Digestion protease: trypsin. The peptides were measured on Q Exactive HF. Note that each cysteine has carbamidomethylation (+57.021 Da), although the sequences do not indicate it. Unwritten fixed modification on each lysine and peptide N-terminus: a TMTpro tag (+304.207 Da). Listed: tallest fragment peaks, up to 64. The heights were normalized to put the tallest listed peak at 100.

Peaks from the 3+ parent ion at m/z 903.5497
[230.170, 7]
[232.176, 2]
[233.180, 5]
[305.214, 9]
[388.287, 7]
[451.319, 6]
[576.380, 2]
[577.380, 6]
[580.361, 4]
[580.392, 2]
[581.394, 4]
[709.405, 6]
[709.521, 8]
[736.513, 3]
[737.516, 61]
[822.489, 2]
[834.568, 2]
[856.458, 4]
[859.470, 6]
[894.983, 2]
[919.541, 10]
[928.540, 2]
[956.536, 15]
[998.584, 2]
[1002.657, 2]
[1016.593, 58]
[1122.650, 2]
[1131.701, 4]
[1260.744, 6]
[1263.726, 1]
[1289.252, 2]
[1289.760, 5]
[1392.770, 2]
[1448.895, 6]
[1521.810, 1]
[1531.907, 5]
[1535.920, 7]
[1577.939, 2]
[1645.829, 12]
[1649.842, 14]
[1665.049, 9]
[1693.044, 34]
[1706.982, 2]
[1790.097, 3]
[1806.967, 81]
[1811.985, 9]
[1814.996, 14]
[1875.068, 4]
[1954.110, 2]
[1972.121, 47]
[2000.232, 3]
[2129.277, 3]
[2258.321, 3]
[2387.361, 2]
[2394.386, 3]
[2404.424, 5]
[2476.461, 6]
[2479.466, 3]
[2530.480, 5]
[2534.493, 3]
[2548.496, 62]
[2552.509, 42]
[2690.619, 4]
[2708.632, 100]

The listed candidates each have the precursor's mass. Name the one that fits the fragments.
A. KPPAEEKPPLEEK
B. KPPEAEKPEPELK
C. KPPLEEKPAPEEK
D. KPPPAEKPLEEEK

KPPAEEKPPLEEK, listed as A.

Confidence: secure
Interpreted peaks: 451.319 is y1+; 580.361 is y2+; 709.405 is y3+; 822.489 is y4+; 919.541 is y5+; 1016.593 is y6+; 1448.895 is y7+; 1577.939 is y8+; 1706.982 is y9+; 1875.068 is y11+; 1972.121 is y12+; 737.516 is b1+; 834.568 is b2+; 1002.657 is b4+; 1131.701 is b5+; 1260.744 is b6+; 1693.044 is b7+; 1790.097 is b8+; 2000.232 is b10+; 2129.277 is b11+; 2258.321 is b12+; 998.584 is y6-H2O+; 1954.110 is y12-H2O+; 709.521 is a1+; 1665.049 is a7+; 2708.632 is precursor+; 956.536 is internal PPAEEK; 305.214 is tag ion